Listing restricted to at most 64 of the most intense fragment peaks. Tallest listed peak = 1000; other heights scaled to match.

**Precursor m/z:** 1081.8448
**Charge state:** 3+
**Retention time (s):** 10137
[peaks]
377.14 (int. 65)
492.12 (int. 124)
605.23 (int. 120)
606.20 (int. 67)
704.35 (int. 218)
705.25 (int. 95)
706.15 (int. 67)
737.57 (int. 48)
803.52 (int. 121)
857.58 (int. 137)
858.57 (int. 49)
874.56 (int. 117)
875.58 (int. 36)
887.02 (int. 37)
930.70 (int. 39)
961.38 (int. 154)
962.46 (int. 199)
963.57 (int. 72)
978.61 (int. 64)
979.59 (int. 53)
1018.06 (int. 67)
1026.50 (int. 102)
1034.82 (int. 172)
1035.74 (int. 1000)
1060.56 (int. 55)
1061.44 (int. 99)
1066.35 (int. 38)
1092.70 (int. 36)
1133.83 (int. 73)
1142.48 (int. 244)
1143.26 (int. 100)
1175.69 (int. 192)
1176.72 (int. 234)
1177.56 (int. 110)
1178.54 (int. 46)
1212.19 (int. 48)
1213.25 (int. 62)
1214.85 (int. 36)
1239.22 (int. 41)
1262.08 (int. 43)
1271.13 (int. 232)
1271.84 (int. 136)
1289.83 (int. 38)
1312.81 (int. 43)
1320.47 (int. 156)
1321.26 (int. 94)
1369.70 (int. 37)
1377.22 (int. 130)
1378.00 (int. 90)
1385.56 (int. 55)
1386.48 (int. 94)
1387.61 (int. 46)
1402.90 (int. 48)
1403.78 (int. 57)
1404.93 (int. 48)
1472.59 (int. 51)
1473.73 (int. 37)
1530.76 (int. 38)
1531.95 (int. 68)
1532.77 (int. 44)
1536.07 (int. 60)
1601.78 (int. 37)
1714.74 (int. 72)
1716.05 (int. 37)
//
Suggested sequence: (tmt)-MTEDMNDDGFSQIQNIDVSAVVIDAMR
Conf.: 99%
Monoisotopic mass: 3242.5097 Da; Share of listed intensity explained: 41%; Backbone bonds with an ion: 15 of 26; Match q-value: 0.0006; From protein: Methyltransferase type 11 domain-containing protein (PAPYR_6439, A0ABQ8UF84); Residues: 55-81; Species: Paratrimastix pyriformis; Order not fixed by the main ion series: M1-D7, D8-F10, Q12-I13, A25-R27
Interpreted peaks: 377.14 (y3), 492.12 (y4), 605.23 (y5), 704.35 (y6), 803.52 (y7), 874.56 (y8), 961.38 (y9), 1060.56 (y10), 1175.69 (y11), 1402.90 (y13), 1530.76 (y14), 1066.35 (b7), 1385.56 (b10), 1472.59 (b11), 857.58 (b13^2), 978.61 (b15^2), 1034.82 (b16^2), 1092.70 (b17^2), 1142.48 (b18^2), 1320.47 (b22^2), 1176.72 (b19-H2O^2), 1212.19 (b20-H2O^2), 705.25 (y6 isotope), 875.58 (y8 isotope), 1473.73 (b11 isotope)

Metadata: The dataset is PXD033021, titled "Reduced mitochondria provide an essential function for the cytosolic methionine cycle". Material from Paratrimastix pyriformis was analysed. Conditions of this sample: material: cells; tmt channels: differential centrifugation subcellular fractions (LOPIT). The protein sample was treated with trypsin for digestion. Spectra were acquired by CID fragmentation; the instrument was Orbitrap Fusion. The fragment scans are low resolution (about ±0.5 m/z).